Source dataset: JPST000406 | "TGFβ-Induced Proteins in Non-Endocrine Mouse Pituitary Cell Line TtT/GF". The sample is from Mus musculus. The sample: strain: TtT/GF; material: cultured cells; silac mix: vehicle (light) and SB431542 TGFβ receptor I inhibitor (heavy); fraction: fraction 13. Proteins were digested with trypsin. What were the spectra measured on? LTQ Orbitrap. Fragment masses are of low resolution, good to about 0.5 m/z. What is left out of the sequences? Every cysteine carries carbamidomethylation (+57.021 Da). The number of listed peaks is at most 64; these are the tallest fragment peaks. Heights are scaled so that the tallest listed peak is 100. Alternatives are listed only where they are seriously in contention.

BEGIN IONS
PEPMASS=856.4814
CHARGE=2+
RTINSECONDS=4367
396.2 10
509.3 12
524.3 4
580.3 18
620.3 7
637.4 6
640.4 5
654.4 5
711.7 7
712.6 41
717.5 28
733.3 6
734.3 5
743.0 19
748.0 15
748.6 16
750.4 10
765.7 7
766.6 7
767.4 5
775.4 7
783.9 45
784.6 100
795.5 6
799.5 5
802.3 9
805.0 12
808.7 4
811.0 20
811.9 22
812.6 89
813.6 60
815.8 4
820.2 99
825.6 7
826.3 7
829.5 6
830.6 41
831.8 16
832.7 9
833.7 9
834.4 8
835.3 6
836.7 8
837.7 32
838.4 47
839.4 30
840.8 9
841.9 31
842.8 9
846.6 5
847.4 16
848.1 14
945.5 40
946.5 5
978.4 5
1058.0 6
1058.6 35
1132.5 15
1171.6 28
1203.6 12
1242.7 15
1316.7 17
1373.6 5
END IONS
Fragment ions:
* 396.2 = y4
* 509.3 = y5 +L
* 580.3 = y6 +A
* 717.5 = y7 +H
* 830.6 = y8 +L
* 945.5 = y9 +D
* 1058.6 = y10 +L
* 1171.6 = y11 +L
* 1242.7 = y12 +A
* 743.0 = y14^2+ +NQ
* 799.5 = y15^2+ +L
* 654.4 = b6
* 1132.5 = b10
* 1203.6 = b11 +A
* 1316.7 = b12 +L
* 1373.6 = b13 +G
* 524.3 = b5-NH3
* 637.4 = b6-NH3
* 750.4 = b7-NH3
* 847.4 = precursor-H2O^2+
* 946.5 = y9 isotope
Candidate peptides: {"NLNQALLDLHALGSAR(+6.02)": 0.99}
Mods: a heavy SILAC label on R16 | Chemical formula: C67[13C]6H124N24O23 | Matched intensity: 29% | Bonds covered: 12 of 15 | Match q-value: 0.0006 | Neutral mass: 1710.948 Da